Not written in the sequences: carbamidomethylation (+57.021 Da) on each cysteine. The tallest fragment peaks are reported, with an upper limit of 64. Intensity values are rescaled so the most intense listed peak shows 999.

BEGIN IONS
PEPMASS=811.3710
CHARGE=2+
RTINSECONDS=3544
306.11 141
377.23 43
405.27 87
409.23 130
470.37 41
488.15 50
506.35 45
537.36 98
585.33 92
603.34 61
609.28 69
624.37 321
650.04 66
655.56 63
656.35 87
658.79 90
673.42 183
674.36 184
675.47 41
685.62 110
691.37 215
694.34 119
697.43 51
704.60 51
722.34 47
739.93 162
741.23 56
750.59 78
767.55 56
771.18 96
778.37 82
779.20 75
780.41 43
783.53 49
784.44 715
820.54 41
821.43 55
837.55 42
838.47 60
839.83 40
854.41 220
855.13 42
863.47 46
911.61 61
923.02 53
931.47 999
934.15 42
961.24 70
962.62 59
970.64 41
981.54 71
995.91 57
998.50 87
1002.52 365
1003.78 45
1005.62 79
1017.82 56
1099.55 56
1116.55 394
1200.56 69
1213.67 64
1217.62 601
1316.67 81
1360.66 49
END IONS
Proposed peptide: SFAVTNAFCSQFSR
Est. probability: 99%
Chemical formula: C71H104N20O22S
Monoisotopic mass: 1620.7355 Da
Error: -4.9 ppm
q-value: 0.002
Assigned peaks:
mz,ion
409.23,y3 +FSR
537.36,y4 +Q
624.37,y5 +S
784.44,y6 +C
931.47,y7 +F
1002.52,y8 +A
1116.55,y9 +N
1217.62,y10 +T
609.28,y10^2
1316.67,y11 +V
658.79,y11^2
694.34,y12^2 +A
306.11,b3 +SFA
405.27,b4 +V
506.35,b5 +T
691.37,b7 +NA
838.47,b8 +F
998.50,b9 +C
1213.67,b11 +SQ
1360.66,b12 +F
1099.55,y9-NH3
1200.56,y10-NH3
685.62,y12-H2O^2
603.34,b6-NH3
673.42,b7-H2O
674.36,b7-NH3
820.54,b8-H2O
821.43,b8-NH3
981.54,b9-NH3
377.23,a4
675.47,b7-NH3 isotope

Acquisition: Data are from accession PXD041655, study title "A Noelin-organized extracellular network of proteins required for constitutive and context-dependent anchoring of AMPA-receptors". The study's record names Mus musculus and Rattus norvegicus. Sample details: method: Orbitrap Elite, nanoLC-MS/MS, CID top-10, positive; genotype: wild type; treatment: affinity purification with anti-GluA1-4 antibody mix. The peptides come from proteins digested with trypsin. Frag. method: CID. Fragment tolerance: 0.5 m/z.